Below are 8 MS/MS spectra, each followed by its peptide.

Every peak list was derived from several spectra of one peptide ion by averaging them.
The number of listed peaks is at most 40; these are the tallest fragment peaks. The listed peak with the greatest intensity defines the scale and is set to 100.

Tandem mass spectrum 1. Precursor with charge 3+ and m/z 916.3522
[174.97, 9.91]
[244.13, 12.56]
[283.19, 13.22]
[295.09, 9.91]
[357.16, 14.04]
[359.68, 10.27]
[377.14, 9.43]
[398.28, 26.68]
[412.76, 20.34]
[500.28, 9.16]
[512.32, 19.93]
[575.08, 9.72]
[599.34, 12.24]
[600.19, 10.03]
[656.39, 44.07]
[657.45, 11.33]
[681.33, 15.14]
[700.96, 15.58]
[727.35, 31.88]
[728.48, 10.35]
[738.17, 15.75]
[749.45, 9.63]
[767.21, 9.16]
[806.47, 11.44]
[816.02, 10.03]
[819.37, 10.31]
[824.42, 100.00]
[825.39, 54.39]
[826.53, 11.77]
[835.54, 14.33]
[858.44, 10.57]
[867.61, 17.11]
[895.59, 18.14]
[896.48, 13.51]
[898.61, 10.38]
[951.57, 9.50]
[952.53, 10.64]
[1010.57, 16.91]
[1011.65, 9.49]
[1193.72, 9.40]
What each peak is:
m/z 244.13: y2
m/z 398.28: y4
m/z 512.32: y6
m/z 599.34: y7
m/z 656.39: y8
m/z 727.35: y9
m/z 824.42: y10
m/z 412.76: y10²⁺
m/z 895.59: y11
m/z 1010.57: y12
m/z 283.19: y3-H2O
m/z 806.47: y10-H2O
m/z 357.16: b2-H2O
m/z 657.45: y8 iso1
m/z 728.48: y9 iso1
m/z 825.39: y10 iso1
m/z 1011.65: y12 iso1
What it could be:
1. MY(+79.97)QGAGEDMGGAGGMDEDAPAGSGGPGPK, probability 90%
Elemental formula: C107H164N31O46PS3 | Theoretical neutral mass: 2746.0346 Da

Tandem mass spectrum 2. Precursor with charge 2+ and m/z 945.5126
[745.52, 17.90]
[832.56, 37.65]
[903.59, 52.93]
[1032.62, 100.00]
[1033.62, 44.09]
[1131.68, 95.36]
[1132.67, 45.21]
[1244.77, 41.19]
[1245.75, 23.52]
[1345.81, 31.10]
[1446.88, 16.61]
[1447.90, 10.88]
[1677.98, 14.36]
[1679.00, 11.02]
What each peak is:
m/z 745.52: y6
m/z 832.56: y7
m/z 903.59: y8
m/z 1032.62: y9
m/z 1131.68: y10
m/z 1244.77: y11
m/z 1345.81: y12
m/z 1446.88: y13
m/z 1677.98: y16
m/z 1033.62: y9 iso1
m/z 1132.67: y10 iso1
m/z 1245.75: y11 iso1
m/z 1447.90: y13 iso1
m/z 1679.00: y16 iso1
What it could be:
1. LVSGSTTLVEASTVEQIR, probability 99%
Elemental formula: C80H140N22O30 | Theoretical neutral mass: 1889.0106 Da | Source protein: ATP synthase protein MI25 (P09004)

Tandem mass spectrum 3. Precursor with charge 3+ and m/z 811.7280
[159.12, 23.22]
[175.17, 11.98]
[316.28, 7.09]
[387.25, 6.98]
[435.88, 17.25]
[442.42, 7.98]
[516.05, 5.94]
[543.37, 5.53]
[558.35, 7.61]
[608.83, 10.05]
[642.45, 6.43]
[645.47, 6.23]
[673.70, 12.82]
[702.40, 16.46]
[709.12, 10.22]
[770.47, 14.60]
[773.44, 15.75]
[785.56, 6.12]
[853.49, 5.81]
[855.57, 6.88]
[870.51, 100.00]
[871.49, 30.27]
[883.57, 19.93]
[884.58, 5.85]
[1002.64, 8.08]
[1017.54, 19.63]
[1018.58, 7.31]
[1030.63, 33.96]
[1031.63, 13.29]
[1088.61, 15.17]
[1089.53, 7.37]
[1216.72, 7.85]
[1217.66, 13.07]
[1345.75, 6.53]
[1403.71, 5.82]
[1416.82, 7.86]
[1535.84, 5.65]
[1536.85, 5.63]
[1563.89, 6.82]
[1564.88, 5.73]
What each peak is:
m/z 175.17: y1
m/z 558.35: y5
m/z 645.47: y6
m/z 702.40: y7
m/z 773.44: y8
m/z 870.51: y9
m/z 435.88: y9²⁺
m/z 1017.54: y10
m/z 1088.61: y11
m/z 1217.66: y12
m/z 1403.71: y13
m/z 543.37: b6
m/z 642.45: b7
m/z 770.47: b8
m/z 883.57: b9
m/z 442.42: b9²⁺
m/z 1030.63: b10
m/z 516.05: b10²⁺
m/z 1216.72: b11
m/z 608.83: b11²⁺
m/z 1345.75: b12
m/z 673.70: b12²⁺
m/z 1416.82: b13
m/z 709.12: b13²⁺
m/z 1563.89: b14
m/z 853.49: y9-NH3
m/z 855.57: a9
m/z 1002.64: a10
m/z 159.12: immonium W
m/z 871.49: y9 iso1
m/z 884.58: b9 iso1
m/z 1031.63: b10 iso1
m/z 1089.53: y11 iso1
m/z 1564.88: b14 iso1
What it could be:
1. RAGNSGVQLFWEAFPAGSGPNDR, probability 99%
Elemental formula: C107H157N33O33 | Theoretical neutral mass: 2432.1622 Da

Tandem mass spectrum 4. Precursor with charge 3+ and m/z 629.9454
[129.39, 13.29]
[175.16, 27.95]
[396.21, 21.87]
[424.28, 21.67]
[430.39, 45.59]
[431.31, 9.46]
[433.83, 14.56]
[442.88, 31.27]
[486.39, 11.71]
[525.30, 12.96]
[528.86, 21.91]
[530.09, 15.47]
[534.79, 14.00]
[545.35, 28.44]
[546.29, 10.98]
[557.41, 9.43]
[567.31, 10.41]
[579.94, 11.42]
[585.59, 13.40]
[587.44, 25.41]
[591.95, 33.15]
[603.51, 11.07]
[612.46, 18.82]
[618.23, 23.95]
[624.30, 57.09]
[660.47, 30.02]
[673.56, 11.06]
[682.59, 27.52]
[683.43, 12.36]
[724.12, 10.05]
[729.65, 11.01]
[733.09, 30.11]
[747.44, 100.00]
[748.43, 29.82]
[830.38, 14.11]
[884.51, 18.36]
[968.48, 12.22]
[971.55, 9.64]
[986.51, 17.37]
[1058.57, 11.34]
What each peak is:
m/z 175.16: y1
m/z 430.39: y4
m/z 545.35: y5
m/z 660.47: y6
m/z 747.44: y7
m/z 884.51: y8
m/z 442.88: y8²⁺
m/z 971.55: y9
m/z 486.39: y9²⁺
m/z 1058.57: y10
m/z 603.51: y11²⁺
m/z 682.59: y13²⁺
m/z 733.09: y14²⁺
m/z 534.79: y15³⁺
m/z 591.95: y18³⁺
m/z 424.28: b5
m/z 525.30: b6
m/z 830.38: b9
m/z 673.56: y13-H2O²⁺
m/z 724.12: y14-H2O²⁺
m/z 986.51: b11-H2O
m/z 396.21: a5
m/z 624.30: p-H2O³⁺
m/z 431.31: y4 iso1
m/z 546.29: y5 iso1
m/z 748.43: y7 iso1
What it could be:
1. N(+0.98)GGGHTTGFSSHSDDGVVR, probability 99%
Elemental formula: C76H114N26O31 | Theoretical neutral mass: 1886.8143 Da

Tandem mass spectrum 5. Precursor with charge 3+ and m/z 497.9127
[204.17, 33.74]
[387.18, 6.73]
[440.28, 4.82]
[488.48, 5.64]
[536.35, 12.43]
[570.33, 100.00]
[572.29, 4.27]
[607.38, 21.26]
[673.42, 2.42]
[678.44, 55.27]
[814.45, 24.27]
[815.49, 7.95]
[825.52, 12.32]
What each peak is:
m/z 204.17: y2
m/z 607.38: y6
m/z 678.44: y7
m/z 825.52: y8
m/z 570.33: b5
m/z 814.45: b7
m/z 673.42: b13²⁺
m/z 815.49: b7 iso1
What it could be:
1. LHMGMPFAQGAFGK, probability 90%
Elemental formula: C68H102N18O16S2 | Theoretical neutral mass: 1490.7163 Da

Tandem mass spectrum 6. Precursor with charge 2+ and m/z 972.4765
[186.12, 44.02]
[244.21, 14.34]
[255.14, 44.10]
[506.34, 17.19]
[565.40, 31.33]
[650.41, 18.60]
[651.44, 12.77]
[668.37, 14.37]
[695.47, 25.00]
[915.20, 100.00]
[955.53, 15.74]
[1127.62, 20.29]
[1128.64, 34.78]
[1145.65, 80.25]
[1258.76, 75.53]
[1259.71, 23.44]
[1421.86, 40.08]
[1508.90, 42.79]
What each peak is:
m/z 1145.65: y10
m/z 1258.76: y11
m/z 1421.86: y12
m/z 1508.90: y13
m/z 186.12: b2
m/z 244.21: y2-H2O
m/z 1127.62: y10-H2O
m/z 1128.64: y10-NH3
m/z 255.14: b3-H2O
m/z 506.34: b5-NH3
m/z 668.37: b6-H2O
m/z 1259.71: y11 iso1
What it could be:
1. NASYSYLQTLNALDQSR, probability 90%
Elemental formula: C83H130N24O30 | Theoretical neutral mass: 1942.9385 Da

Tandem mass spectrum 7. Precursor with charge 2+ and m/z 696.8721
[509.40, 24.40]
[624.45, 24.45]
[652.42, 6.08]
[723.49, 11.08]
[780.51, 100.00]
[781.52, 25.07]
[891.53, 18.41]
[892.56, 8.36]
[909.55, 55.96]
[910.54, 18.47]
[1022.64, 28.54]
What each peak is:
m/z 509.40: y4
m/z 624.45: y5
m/z 723.49: y6
m/z 780.51: y7
m/z 909.55: y8
m/z 1022.64: y9
m/z 891.53: y8-H2O
m/z 652.42: b6-H2O
m/z 781.52: y7 iso1
m/z 910.54: y8 iso1
What it could be:
1. QLELEGVDSFKK, probability 99%
Elemental formula: C62H101N15O21 | Theoretical neutral mass: 1391.7296 Da

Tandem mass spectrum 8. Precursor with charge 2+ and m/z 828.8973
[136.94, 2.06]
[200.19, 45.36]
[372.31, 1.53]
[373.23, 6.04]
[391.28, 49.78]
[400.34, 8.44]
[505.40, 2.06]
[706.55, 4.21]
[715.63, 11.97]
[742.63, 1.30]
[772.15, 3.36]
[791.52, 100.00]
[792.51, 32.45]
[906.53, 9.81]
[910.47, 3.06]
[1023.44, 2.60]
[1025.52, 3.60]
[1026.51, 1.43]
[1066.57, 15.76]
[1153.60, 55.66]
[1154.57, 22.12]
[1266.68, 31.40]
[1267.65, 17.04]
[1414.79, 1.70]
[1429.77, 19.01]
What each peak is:
m/z 400.34: y3
m/z 791.52: y6
m/z 906.53: y7
m/z 1066.57: y8
m/z 1153.60: y9
m/z 1266.68: y10
m/z 1429.77: y11
m/z 715.63: y11²⁺
m/z 772.15: y12²⁺
m/z 391.28: b3
m/z 706.55: y11-H2O²⁺
m/z 373.23: b3-H2O
m/z 200.19: a2
m/z 792.51: y6 iso1
m/z 1154.57: y9 iso1
m/z 1267.65: y10 iso1
What it could be:
1. NLYLSC(+57.02)DPYMRPK, probability 99%
Elemental formula: C73H113N19O21S2 | Theoretical neutral mass: 1655.7800 Da

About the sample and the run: The sample is from Zea mays. Fragmentation was carried out by HCD. Fragment m/z values are accurate only to about 0.5.